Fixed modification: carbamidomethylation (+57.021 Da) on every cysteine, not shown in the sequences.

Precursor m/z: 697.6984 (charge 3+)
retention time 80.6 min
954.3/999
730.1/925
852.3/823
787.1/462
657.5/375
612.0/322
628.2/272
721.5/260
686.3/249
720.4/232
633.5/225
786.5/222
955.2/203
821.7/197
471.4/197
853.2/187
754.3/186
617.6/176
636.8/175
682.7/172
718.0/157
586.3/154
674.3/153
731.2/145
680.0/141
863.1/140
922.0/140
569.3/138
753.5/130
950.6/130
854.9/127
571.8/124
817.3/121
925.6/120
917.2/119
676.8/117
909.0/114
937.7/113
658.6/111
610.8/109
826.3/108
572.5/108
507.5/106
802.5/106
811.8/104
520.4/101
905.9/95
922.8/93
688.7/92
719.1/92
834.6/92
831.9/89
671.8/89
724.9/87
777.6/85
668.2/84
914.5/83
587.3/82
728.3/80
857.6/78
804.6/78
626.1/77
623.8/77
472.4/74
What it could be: {"ALGM(+15.99)MLGFLQREAADGPVAK": "80%", "ALGMM(+15.99)LGFLQREAADGPVAK": "15%"}
Same sequence; the site is what is uncertain.
Precursor neutral mass: 2090.073 Da
Fragment matches, assuming the first: 471.4 [y5+]; 472.4 [y5+ iso1]; 507.5 [y10++]; 520.4 [b5+]; 586.3 [y6+]; 628.2 [y12++]; 633.5 [b6+]; 657.5 [y7+]; 658.6 [y7+ iso1]; 682.7 [b12++]; 718.0 [b13++]; 728.3 [y8+]; 730.1 [y14++]; 753.5 [b14++]; 786.5 [y15++]; 852.3 [y16++]; 857.6 [y9+]; 925.6 [y17++]; 937.7 [b18++]; 950.6 [b9+]; 954.3 [y18++]

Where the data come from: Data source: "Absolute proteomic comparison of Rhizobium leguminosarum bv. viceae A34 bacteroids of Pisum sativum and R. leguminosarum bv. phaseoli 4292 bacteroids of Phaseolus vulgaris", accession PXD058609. The sample: material: root nodule bacteroids. The protease used was trypsin. Fragment spectra were generated by CID and measured on LTQ Orbitrap. Fragment tolerance: 0.5 m/z.